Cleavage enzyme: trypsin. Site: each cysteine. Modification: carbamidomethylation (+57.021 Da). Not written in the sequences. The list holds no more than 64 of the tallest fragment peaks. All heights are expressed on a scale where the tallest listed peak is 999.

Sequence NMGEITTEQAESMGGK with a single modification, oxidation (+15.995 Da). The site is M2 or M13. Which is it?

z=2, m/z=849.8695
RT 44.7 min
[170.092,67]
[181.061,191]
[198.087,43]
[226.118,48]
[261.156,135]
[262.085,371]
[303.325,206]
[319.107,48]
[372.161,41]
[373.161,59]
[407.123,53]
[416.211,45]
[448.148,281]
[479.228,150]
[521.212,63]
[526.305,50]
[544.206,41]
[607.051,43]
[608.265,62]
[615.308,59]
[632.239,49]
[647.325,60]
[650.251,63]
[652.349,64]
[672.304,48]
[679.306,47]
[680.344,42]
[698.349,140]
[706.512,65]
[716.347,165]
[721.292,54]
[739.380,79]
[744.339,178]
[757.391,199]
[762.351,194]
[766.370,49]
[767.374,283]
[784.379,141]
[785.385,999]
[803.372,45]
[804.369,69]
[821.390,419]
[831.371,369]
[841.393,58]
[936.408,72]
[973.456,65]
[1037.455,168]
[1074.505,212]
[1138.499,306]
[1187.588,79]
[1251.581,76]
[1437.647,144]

M2 accounts for b_2 at 262.085, b_4 at 448.148 and y_11 at 1138.499, which M13 cannot do. M2 is the site: NM[Oxidation]GEITTEQAESMGGK.

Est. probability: 99%
Annotated peaks:
m/z 262.085: b_2
m/z 1138.499: y_11
m/z 448.148: b_4
m/z 1037.455: y_10
m/z 479.228: y_5
m/z 1437.647: y_14
m/z 261.156: y_3
m/z 1251.581: y_12
m/z 936.408: y_9
m/z 608.265: y_6
m/z 319.107: b_3
m/z 679.306: y_7
m/z 198.087: b_2-CH4SO
m/z 544.206: b_5-NH3